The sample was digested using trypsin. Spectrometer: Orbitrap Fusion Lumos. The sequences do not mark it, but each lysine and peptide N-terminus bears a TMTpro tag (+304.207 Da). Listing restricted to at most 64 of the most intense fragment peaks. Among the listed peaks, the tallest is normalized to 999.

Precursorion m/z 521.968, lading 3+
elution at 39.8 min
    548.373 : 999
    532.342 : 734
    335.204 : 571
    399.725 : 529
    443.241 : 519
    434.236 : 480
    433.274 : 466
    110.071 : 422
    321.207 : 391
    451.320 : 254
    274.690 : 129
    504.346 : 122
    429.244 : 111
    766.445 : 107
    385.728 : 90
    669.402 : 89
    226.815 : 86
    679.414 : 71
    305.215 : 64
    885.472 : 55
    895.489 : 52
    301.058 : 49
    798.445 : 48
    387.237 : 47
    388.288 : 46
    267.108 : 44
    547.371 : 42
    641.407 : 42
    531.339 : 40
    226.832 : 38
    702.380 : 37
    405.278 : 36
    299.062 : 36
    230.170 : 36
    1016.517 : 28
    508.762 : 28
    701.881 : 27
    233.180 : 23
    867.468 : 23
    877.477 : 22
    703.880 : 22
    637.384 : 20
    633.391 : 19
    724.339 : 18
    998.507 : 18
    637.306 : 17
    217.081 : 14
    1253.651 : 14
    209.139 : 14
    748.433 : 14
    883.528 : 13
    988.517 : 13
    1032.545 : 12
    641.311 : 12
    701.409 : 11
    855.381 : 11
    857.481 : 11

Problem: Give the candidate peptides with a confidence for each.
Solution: QVHESMPK, fairly confident

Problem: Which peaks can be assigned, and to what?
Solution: 548.37 is y2 | 532.34 is b2 | 335.20 is b3++ | 399.73 is b4++ | 443.24 is b5++ | 434.24 is b5-H2O++ | 433.27 is b1 | 110.07 is imm H | 451.32 is y1 | 274.69 is y2++ | 504.35 is a2 | 766.45 is y4 | 669.40 is b3 | 679.41 is y3 | 305.22 is cleaved tag | 885.47 is b5 | 895.49 is y5 | 798.45 is b4 | 267.11 is internal HE | 641.41 is a3 | 405.28 is a1 | 1016.52 is b6 | 508.76 is b6++ | 867.47 is b5-H2O | 877.48 is y5-H2O | 998.51 is b6-H2O | 217.08 is internal ES | 748.43 is y4-H2O | 988.52 is a6 | 1032.55 is y6 | 857.48 is a5

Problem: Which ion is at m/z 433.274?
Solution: The ion b1 gives the peak at m/z 433.274; it corresponds to the first residue (Q), charge 1+.

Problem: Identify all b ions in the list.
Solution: b1, b2, b3, b4, b5 and b6.